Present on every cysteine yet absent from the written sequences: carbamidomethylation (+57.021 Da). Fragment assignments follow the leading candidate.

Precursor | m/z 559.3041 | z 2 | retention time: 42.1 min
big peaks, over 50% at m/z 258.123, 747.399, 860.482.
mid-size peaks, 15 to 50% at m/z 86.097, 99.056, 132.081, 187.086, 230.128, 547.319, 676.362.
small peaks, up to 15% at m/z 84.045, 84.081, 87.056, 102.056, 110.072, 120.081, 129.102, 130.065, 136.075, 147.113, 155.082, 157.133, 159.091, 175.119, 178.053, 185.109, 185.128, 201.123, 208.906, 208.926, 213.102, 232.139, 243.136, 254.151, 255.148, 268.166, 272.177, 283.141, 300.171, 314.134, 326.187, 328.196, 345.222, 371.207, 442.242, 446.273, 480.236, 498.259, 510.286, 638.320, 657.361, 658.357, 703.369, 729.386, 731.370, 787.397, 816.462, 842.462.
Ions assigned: 175.119: y1 +R, 232.139: y2 +G, 345.222: y3 +L, 446.273: y4 +T, 547.319: y5 +T, 676.362: y6 +E, 747.399: y7 +A, 860.482: y8 +L, 258.123: b2 +AW, 371.207: b3 +L, 442.242: b4 +A, 328.196: y3-17, 658.357: y6-18, 729.386: y7-18, 230.128: a2, 157.133: LA-28 internal, 185.128: LA internal, 272.177: WL-28 internal, 300.171: WL internal, 84.045: E-18 immonium, 86.097: L/I immonium, 102.056: E immonium, 159.091: W immonium
Leading candidate: AWLAETTLGR (almost certain)
Molecular formula: C50H80N14O15 | Source protein: DNA-directed RNA polymerase subunit beta' (rpoC, A0A9R0U633) | Residues: 650-659 | Measured neutral mass: 1116.594 Da

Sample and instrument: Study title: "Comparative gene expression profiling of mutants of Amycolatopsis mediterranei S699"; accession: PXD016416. Sample organism: Amycolatopsis mediterranei S699. Sample conditions: material: cells. The proteins had been digested by trypsin. Which instrument? Q Exactive.